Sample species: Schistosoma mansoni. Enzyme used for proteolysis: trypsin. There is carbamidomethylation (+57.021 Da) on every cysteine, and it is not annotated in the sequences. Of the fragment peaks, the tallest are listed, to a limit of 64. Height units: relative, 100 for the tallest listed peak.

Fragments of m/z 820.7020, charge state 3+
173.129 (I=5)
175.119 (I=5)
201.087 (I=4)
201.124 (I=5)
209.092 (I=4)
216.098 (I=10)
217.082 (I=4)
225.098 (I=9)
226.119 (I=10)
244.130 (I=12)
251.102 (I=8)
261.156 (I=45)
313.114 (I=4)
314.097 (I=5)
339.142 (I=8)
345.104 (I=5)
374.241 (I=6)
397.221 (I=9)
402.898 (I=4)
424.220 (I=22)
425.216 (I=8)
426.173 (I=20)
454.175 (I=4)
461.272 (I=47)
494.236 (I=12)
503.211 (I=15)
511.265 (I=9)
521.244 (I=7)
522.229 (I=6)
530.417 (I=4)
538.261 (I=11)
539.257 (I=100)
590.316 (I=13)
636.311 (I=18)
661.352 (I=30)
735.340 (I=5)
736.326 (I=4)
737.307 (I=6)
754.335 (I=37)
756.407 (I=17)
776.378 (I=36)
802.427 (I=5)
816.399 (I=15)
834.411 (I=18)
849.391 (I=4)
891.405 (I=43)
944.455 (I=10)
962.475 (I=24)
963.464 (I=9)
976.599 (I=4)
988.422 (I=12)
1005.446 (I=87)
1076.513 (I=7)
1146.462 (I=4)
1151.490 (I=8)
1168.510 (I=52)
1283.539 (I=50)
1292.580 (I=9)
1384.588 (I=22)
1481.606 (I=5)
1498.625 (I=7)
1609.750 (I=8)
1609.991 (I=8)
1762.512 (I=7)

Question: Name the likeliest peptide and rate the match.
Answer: ISSHNPPTQNTDYNDDAESINK
Posterior probability: 99%

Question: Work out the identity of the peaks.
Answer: 173.129: a2, 201.087: int(AE), 201.124: b2, 216.098: int(NT), 217.082: int(TD), 225.098: int(SH), 244.130: y2-17, 261.156: y2, 339.142: int(SHN), 345.104: int(NDD), 374.241: y3, 397.221: a4, 424.220: int(PPTQ), 425.216: b4, 426.173: int(SSHN), 461.272: y4, 511.265: a5, 521.244: b5-18, 522.229: b5-17, 538.261: int(PPTQN), 539.257: b5, 590.316: y5, 636.311: b6, 661.352: y6, 776.378: y7, 816.399: b8-18, 834.411: b8, 891.405: y8, 944.455: b9-18, 962.475: b9, 988.422: y9-17, 1005.446: y9, 1076.513: b10, 1151.490: y10-17, 1168.510: y10, 1283.539: y11, 1292.580: b12, 1384.588: y12, 1481.606: y13-17, 1498.625: y13

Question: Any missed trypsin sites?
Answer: None present.